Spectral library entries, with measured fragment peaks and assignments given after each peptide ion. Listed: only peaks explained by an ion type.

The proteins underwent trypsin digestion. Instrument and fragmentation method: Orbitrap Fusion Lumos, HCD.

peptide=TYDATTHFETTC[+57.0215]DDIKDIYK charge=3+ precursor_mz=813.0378
129.101,10 y1-H2O; 136.075,12 imm(Y); 147.112,12 y1; 237.124,100 a2; 265.118,26 b2;
310.174,10 y2; 380.147,23 b3; 423.256,10 y3; 538.286,9 y4; 585.283,6 y9++;
666.380,6 y5; 724.993,11 y18+++; 790.340,6 b7; 807.036,18 precursor-H2O+++; 892.916,18 y14++;
894.489,7 y7; 943.422,13 y15++; 993.962,17 y16++; 994.463,30 y16++ M+1; 1009.512,11 y8;
1029.479,26 y17++; 1066.440,8 b9; 1077.974,13 y18-H2O++; 1078.495,19 y18-NH3++; 1086.995,95 y18++;
1169.531,16 y9; 1500.691,11 y12
Confidence: firm, 99%

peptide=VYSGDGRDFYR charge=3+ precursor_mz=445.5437
120.081,12 imm(F); 136.076,62 imm(Y); 158.093,5 y1-NH3; 175.119,25 y1; 235.145,49 a2;
407.205,92 y6++; 456.206,11 y7-NH3++; 464.720,29 y7++; 493.232,15 y8++; 536.745,100 y9++;
609.270,10 y10-H2O++; 609.775,10 y10-H2O++ M+1; 618.278,73 y10++
Confidence: firm, 99%

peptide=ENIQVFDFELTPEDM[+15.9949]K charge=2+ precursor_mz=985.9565
226.083,12 b2-H2O; 242.149,15 int IQ; 244.094,30 b2; 294.147,15 y2; 339.169,19 b3-H2O;
356.194,7 int NIQ; 357.179,19 b3; 409.173,6 y3; 467.229,20 b4-H2O; 468.214,7 b4-NH3;
485.238,16 b4; 490.233,7 int QVFD; 566.293,14 b5-H2O; 567.282,8 b5-NH3; 571.275,16 y5-CH4SO;
584.310,24 b5; 617.259,7 y5-H2O; 635.272,100 y5; 672.327,6 y6-CH4SO; 731.385,6 b6;
736.322,34 y6; 846.413,7 b7; 849.411,18 y7; 976.450,5 b8-NH3; 978.455,18 y8;
1122.494,9 b9; 1125.527,26 y9; 1176.541,12 y10-CH4SO; 1218.558,8 b10-NH3; 1240.543,39 y10;
1369.590,7 y11-H2O; 1387.611,84 y11; 1486.690,39 y12; 1614.737,10 y13
Confidence: firm, 99%

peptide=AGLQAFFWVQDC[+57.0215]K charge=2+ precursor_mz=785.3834
120.081,17 imm(F); 147.112,8 y1; 200.103,8 int QA; 242.151,45 b3; 295.148,5 int FF;
299.171,13 int GLQ; 307.145,30 y2; 313.189,12 int LQA; 347.170,8 int QAF; 370.211,25 b4;
413.252,8 a5; 422.171,22 y3; 424.219,7 b5-NH3; 433.226,5 int FWV; 441.249,22 b5;
460.258,7 int LQAF; 532.218,11 y4-H2O; 533.202,11 y4-NH3; 550.231,42 y4; 560.320,5 a6;
588.317,11 b6; 649.301,41 y5; 655.806,19 y10-H2O++; 776.375,6 precursor-H2O++; 835.378,68 y6;
921.465,9 b8; 982.451,99 y7; 1112.501,5 y8-NH3; 1129.518,100 y8; 1200.554,96 y9;
1311.575,11 y10-NH3; 1328.618,16 y10
Confidence: firm, 99%

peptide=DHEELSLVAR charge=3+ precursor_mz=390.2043
110.071,3 imm(H); 158.093,6 y1-NH3; 171.113,3 int VA; 173.115,3 y3++; 173.130,11 int LS-CO;
175.120,31 y1; 185.166,5 int LV-CO; 201.124,5 int LS; 213.160,2 int LV; 225.099,4 a2;
229.130,12 y2-NH3; 229.659,3 y4++; 235.085,2 b2-H2O; 246.157,49 y2; 253.094,36 b2;
267.109,2 int HE; 328.199,4 y3-NH3; 345.226,100 y3; 356.151,3 b6++; 364.129,5 b3-H2O;
372.176,2 int EEL; 382.137,33 b3; 458.310,44 y4; 483.184,7 a4; 493.170,6 b4-H2O;
511.180,63 b4; 527.333,5 y5-H2O; 545.343,29 y5; 606.253,5 b5-H2O; 624.265,23 b5;
693.286,31 b6-H2O; 711.297,16 b6; 806.373,5 b7-H2O
Confidence: firm, 99%